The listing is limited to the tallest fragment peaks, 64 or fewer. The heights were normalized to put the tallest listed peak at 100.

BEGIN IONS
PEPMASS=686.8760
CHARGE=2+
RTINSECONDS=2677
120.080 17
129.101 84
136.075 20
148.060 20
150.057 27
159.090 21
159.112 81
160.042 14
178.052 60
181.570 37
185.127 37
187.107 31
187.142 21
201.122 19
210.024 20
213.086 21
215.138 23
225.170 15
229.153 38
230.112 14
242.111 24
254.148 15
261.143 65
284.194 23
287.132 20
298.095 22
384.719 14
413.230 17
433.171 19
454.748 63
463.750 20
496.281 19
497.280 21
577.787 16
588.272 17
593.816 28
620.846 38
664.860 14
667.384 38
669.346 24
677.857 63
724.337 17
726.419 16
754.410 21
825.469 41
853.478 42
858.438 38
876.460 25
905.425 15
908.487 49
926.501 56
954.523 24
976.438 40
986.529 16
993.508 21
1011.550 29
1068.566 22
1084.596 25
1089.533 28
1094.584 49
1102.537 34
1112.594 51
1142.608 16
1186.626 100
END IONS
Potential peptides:
#1 SVPGRGTVVTGTLE | 0.99
Monoisotopic mass: 1371.7358 Da | Precursor mass error: +1.2 ppm | Explained intensity: 38% | Bond coverage: 8 of 13 | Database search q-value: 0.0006 | Source protein: Elongation factor Tu, mitochondrial (TUFM, P49411) | Species: Homo sapiens | Neutral mass: 1371.737 Da | Termini: one end was not made by the enzyme | Residues whose order the peaks leave open: S1-V2, P3-R5, G6-V8
Peak assignments: y1 (148.060); a2 (159.112); b2 (187.107); internal VPG (254.148); y2 (261.143); b5 (497.280); y12++ (593.816); prec-H2O++ (677.857); a8 (726.419); b8 (754.410); b9 (853.478); y9-H2O (858.438); y9 (876.460); b10 (954.523); b11 (1011.550); a12 (1084.596); b12-H2O (1094.584); b12 (1112.594); y12 (1186.626)

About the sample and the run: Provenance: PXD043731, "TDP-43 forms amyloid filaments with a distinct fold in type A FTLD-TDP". Sample organism: Homo sapiens. Digestion: chymotrypsin. Which instrument and fragmentation? Orbitrap Eclipse and HCD.